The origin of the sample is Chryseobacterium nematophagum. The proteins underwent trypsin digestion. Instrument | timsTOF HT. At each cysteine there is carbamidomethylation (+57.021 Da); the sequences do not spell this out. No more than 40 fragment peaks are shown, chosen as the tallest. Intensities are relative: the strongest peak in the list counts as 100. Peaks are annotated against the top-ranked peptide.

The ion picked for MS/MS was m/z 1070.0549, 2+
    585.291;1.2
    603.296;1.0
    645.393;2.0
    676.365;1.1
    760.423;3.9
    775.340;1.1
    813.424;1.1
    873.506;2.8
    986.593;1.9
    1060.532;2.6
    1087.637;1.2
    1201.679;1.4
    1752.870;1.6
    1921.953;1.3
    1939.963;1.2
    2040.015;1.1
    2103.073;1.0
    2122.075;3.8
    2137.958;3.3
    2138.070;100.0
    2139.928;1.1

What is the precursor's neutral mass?
The m/z less the proton mass (1.00728), all multiplied by 2, is 2138.095 Da.

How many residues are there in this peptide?
Its length is 20 residues.

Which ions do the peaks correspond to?
- 645.39: y6
- 760.42: y7 +D
- 873.51: y8 +L
- 986.59: y9 +L
- 1087.64: y10 +T
- 1201.68: y11 +N
- 1752.87: y16
- 2040.02: y19 +TSV
- 603.30: b6
- 1921.95: y18-NH3
- 585.29: b6-H2O

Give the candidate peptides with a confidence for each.
VTSVSEGDYNTLLDGNLTIK
Confidence: confident, 99%

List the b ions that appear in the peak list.
b6.

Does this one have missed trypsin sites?
Zero.